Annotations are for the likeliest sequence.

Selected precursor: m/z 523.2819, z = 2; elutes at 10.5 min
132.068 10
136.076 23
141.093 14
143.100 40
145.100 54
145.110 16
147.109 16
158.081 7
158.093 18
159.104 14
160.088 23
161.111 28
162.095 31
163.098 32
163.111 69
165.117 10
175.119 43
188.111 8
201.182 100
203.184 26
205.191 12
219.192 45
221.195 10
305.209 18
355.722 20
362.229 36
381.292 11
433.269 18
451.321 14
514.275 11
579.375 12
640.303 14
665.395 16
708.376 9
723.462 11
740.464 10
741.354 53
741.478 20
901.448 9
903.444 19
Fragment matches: immonium Y (136.076), y1-NH3 (158.093), y1 (175.119), p-H2O 2+ (514.275), y6 (640.303), b5 (708.376)
Peptide call: [iTRAQ8plex]-TSSAGYR (prob. 0.65)
Measured neutral mass: 1044.549 Da

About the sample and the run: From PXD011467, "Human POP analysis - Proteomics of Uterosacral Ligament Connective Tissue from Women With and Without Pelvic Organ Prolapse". The origin of the sample is Homo sapiens. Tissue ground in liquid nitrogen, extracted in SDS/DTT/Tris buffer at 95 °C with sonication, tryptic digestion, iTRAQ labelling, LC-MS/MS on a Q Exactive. Sample details: material: uterosacral ligament connective tissue. Enzyme: trypsin. Measurements were performed with Q Exactive as the instrument.